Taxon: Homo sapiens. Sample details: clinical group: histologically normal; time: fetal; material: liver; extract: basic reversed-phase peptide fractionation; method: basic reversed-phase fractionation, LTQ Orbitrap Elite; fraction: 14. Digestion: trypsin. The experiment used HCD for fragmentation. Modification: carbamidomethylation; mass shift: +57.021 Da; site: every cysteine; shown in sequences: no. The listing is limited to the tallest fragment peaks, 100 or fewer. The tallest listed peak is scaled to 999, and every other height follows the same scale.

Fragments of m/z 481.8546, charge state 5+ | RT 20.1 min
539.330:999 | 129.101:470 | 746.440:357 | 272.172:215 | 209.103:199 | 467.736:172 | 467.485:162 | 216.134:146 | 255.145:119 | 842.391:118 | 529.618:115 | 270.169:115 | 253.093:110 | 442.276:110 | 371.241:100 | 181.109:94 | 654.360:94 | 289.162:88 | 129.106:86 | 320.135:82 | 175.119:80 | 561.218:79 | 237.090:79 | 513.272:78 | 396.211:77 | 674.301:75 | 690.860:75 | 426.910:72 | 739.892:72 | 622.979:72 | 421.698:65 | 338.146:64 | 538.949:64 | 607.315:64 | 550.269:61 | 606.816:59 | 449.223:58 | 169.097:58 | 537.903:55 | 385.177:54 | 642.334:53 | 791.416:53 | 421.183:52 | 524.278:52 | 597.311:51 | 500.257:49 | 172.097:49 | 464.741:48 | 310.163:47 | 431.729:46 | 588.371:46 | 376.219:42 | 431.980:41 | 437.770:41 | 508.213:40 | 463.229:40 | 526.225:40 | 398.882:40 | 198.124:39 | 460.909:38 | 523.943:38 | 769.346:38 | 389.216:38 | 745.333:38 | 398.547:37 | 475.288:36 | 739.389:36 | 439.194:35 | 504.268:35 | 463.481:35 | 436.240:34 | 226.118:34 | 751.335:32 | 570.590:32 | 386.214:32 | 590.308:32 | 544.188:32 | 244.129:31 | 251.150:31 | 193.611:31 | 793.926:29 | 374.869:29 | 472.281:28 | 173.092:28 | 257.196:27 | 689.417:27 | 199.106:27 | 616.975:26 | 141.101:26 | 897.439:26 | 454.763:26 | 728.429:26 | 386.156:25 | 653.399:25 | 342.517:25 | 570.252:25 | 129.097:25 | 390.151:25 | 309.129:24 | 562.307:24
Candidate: HAETSKDKKPALGNHHDPAVPR, probability 99%
Modified residues: none; Molecular formula: C103H165N35O32; Intensity explained: 57%; Observed mass: 2404.237 Da; Stretches of unproven order: H1-A2, K6-D7, G13-N14
Peaks accounted for:
  539.330 y5
  272.172 y2
  209.103 b2
  216.134 int. SK
  255.145 y2-NH3
  270.169 y5²⁺
  253.093 int. HD
  442.276 y4
  371.241 y3
  181.109 a2
  654.360 y6
  320.135 b3-H2O
  175.119 y1
  513.272 b9²⁺
  396.211 y7²⁺
  690.860 y13²⁺
  622.979 b17³⁺
  338.146 b3
  538.949 b15³⁺
  607.315 y11²⁺+i
  550.269 y10²⁺
  606.816 y11²⁺
  449.223 b8²⁺
  169.097 int. PA
  385.177 b7²⁺
  642.334 y12²⁺
  791.416 y7
  421.183 b4-H2O
  597.311 b11²⁺
  464.741 y8²⁺
  310.163 y8³⁺
  508.213 b5-H2O
  526.225 b5
  398.882 b11³⁺+i
  198.124 int. SK-H2O
  460.909 y13³⁺
  769.346 b7
  398.547 b11³⁺
  739.389 b14²⁺
  439.194 b4
  504.268 b9-H2O²⁺
  436.240 b12³⁺
  751.335 b7-H2O
  590.308 int. PALGNH
  244.129 int. KD
  374.869 b10³⁺
  257.196 int. KK
  141.101 int. PA-CO
  897.439 b8
  342.517 b9³⁺
  390.151 int. HHD
  309.129 int. GNH